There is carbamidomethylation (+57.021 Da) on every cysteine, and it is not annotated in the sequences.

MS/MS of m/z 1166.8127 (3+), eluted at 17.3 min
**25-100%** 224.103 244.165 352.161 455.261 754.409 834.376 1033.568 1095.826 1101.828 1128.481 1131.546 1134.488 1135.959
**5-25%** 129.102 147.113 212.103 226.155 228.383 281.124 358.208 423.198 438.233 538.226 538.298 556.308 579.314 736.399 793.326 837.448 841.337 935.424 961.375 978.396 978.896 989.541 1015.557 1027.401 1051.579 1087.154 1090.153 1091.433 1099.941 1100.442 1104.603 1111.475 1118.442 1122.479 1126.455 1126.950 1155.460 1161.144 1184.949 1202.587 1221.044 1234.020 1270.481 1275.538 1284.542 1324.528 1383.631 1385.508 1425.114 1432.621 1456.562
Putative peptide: S[Phospho]GPGAAN[Deamidated]GNHDGHDDAKNQENEAPVT[Phospho]PTTPNPK (probable, 85%) / S[Phospho]GPGAANGN[Deamidated]HDGHDDAKNQENEAPVT[Phospho]PTTPNPK (unlikely, 5%)
PTMs: phosphorylation on S1, deamidation on N7 and phosphorylation on T26
Calculated mass: 3497.4158 Da
Precursor error: +0.1 ppm
Share of listed intensity explained: 57%
Order taken from the database: S1-E22, P24-V25, P27-T28
Fragment ions for the first candidate:
y1-H2O	129.10
y1	147.11
internal PN	212.10
b3-H3PO4	224.10
y2-H2O	226.16
y2	244.17
b4-H3PO4	281.12
b5-H3PO4	352.16
y3	358.21
b6-H3PO4	423.20
y4-NH3	438.23
y4	455.26
b7-H3PO4	538.23
y5-H2O	538.30
y5	556.31
y7-H2O	736.40
y7	754.41
y8-H3PO4	837.45
y8	935.42
b11-H3PO4	961.38
b20-H3PO4²⁺	978.40
b20-H3PO4²⁺ iso1	978.90
y10-H3PO4	1033.57
b22-H3PO4²⁺	1099.94
b22-H3PO4²⁺ iso1	1100.44
y11-H3PO4	1104.60
y10	1131.55
b13-H3PO4	1155.46
precursor-NH3³⁺	1161.14
y11	1202.59
b14-H3PO4	1270.48
b15-H3PO4	1385.51

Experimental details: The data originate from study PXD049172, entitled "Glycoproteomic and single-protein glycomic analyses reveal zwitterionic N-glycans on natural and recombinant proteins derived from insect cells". Species in the dataset: Spodoptera frugiperda and Trichoplusia ni. Enzyme used for proteolysis: trypsin. These spectra were measured on Orbitrap Exploris 480.